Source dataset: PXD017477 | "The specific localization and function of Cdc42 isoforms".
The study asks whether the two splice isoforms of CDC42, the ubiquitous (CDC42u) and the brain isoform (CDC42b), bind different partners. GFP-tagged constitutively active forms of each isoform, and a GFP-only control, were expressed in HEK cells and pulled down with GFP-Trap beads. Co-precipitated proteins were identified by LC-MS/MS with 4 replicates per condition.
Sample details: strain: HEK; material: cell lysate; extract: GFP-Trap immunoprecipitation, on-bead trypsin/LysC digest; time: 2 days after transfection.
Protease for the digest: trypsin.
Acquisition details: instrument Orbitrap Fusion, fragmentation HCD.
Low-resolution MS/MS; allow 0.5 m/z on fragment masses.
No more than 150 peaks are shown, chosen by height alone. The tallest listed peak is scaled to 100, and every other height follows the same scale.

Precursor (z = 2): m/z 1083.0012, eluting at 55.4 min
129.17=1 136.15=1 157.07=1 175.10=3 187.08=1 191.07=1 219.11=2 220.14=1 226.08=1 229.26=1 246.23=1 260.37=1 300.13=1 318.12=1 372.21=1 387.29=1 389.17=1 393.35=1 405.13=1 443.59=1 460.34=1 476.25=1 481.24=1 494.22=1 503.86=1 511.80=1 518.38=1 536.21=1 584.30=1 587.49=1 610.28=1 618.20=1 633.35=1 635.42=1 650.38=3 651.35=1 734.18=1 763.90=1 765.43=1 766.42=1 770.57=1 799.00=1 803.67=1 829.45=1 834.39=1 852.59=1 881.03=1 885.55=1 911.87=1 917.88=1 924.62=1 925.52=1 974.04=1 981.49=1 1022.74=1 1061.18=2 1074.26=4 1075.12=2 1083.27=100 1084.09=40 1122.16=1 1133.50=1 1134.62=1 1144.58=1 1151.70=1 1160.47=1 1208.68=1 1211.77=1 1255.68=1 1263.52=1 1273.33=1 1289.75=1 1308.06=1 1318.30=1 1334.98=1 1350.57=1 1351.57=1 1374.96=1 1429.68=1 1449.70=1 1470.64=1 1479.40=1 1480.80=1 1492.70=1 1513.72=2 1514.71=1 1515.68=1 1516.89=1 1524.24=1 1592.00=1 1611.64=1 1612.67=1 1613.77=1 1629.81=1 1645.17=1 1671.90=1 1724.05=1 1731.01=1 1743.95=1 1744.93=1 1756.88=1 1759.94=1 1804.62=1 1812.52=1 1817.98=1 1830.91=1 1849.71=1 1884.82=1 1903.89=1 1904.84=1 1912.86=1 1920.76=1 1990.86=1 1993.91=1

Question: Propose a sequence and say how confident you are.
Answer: AFVSMVYSEEGAEDRTFAR, probability 99%

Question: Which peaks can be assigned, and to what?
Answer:
- Y immonium, 136.15
- y1-H2O, 157.07
- y1, 175.10
- a2, 191.07
- b2, 219.11
- y2, 246.23
- b3-H2O, 300.13
- b3, 318.12
- b4-H2O, 387.29
- y3, 393.35
- b4, 405.13
- y4-H2O, 476.25
- y4, 494.22
- y9 2+, 511.80
- b5-H2O, 518.38
- b5, 536.21
- y5-NH3, 633.35
- b6, 635.42
- y5, 650.38
- y5 isotope, 651.35
- y6, 765.43
- y6 isotope, 766.42
- y15 2+, 881.03
- b8, 885.55
- y16 2+, 924.62
- y17 2+, 974.04
- y9, 1022.74
- precursor-H2O 2+, 1074.26
- y10-H2O, 1133.50
- y11-NH3, 1263.52
- y12-NH3, 1350.57
- y12-NH3 isotope, 1351.57
- y14-H2O, 1611.64
- y14-NH3, 1612.67
- y14-NH3 isotope, 1613.77
- y14, 1629.81
- y16-NH3, 1830.91
- b18, 1990.86

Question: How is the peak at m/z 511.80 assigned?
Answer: m/z 511.80 is due to y9 2+, that is, the last 9 residues (GAEDRTFAR), charge 2+.

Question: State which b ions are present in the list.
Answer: b2, b3, b4, b5, b6, b8 and b18.

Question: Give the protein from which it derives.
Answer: Structural maintenance of chromosomes protein 1A (SMC1A, Q14683), residues 78 to 96.

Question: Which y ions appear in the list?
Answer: y1, y2, y3, y4, y5, y6, y9, y14, y15, y16 and y17.